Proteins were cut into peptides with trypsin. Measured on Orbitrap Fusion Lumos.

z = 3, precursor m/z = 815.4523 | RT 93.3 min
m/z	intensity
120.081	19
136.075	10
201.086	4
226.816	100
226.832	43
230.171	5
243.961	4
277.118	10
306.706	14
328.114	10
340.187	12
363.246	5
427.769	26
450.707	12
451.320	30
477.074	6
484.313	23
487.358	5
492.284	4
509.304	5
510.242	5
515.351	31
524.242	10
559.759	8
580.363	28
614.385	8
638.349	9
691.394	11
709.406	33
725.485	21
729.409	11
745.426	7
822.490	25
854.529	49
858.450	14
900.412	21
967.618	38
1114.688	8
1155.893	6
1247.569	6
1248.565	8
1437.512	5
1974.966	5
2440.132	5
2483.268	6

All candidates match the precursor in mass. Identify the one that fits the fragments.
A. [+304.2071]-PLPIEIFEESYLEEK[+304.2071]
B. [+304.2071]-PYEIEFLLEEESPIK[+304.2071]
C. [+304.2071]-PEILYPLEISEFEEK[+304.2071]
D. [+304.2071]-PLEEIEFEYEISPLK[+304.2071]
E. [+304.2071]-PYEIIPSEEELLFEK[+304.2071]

Best fit: A
Counting the matched b and y ions gives 9 for A, 1 for B, 3 for C, 2 for D and 2 for E.

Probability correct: 99%
Marked peaks: 120.081 [imm. F] | 136.075 [imm. Y] | 277.118 [internal-FE] | 340.187 [internal-PIE] | 451.320 [y1] | 487.358 [a2] | 515.351 [b2] | 580.363 [y2] | 691.394 [y3-H2O] | 709.406 [y3] | 725.485 [b4] | 822.490 [y4] | 854.529 [b5] | 967.618 [b6] | 1114.688 [b7]